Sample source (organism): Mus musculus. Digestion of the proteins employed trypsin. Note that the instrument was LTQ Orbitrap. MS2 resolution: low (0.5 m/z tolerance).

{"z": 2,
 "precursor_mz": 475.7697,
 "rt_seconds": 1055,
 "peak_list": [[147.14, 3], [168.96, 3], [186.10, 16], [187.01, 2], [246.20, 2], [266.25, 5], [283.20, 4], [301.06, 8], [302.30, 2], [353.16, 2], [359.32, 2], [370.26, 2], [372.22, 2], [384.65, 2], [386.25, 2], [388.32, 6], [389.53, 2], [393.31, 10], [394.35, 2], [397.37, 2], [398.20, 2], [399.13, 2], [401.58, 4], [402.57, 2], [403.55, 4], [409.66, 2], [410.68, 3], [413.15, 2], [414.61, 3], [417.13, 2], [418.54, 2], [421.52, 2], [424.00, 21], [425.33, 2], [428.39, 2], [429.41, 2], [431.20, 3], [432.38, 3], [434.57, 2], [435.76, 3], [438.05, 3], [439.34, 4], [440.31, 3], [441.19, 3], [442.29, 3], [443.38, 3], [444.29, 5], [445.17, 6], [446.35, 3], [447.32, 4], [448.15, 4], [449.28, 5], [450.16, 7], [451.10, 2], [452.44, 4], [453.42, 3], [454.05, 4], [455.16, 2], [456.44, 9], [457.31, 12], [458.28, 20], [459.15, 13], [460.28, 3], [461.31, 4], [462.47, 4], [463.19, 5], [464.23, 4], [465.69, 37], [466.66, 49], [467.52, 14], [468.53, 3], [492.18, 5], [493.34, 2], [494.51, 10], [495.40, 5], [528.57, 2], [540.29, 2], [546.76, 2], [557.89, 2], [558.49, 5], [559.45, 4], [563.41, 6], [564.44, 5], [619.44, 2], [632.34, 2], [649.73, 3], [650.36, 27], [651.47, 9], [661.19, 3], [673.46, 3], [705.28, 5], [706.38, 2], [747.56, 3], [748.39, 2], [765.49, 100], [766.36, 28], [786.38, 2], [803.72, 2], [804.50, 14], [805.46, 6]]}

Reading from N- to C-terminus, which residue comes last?
That is lysine (K).

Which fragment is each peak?
y1 (147.14); b2 (186.10); y2 (246.20); b3-H2O (283.20); b3 (301.06); y3 (393.31); y3 13C (394.35); p-H2O^2 (466.66); y5 (563.41); y6 (650.36); y6 13C (651.47); b7 (705.28); b7 13C (706.38); y7 (765.49); y7 13C (766.36); b8 (804.50); b8 13C (805.46)

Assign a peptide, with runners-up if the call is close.
GKDSAVFVK
Confidence: very high
Not ruled out: none

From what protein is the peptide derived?
Lipoprotein lipase (Lpl, P11152), residues 456 to 464.

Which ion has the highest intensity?
Peak m/z 765.49 -> y7: the last 7 residues (DSAVFVK), charge 1+.

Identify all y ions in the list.
y1, y2, y3, y5, y6 and y7.